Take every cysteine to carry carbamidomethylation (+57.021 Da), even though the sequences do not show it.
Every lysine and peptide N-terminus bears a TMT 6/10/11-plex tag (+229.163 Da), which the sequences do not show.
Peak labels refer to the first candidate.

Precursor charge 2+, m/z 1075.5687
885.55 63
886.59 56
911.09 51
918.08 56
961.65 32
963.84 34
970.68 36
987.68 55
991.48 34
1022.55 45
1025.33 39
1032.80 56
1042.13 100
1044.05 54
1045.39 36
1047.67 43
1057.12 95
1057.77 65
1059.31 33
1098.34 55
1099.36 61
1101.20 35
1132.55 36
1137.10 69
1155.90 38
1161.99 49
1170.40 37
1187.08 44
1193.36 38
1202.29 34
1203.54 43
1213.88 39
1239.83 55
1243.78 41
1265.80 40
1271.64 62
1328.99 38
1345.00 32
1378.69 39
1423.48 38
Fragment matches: {"1265.80": "y10", "1378.69": "y11", "885.55": "b6", "1045.39": "b7"}
Best match: LMAQVLCELFQTSPQR (0.60)

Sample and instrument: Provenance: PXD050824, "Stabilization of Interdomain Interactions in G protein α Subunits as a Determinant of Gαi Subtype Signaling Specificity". The analysed material came from Homo sapiens. Digestion enzyme: trypsin. MS instrument: Orbitrap Fusion | fragmentation: CID. Expect fragment mass errors of up to 0.5 m/z.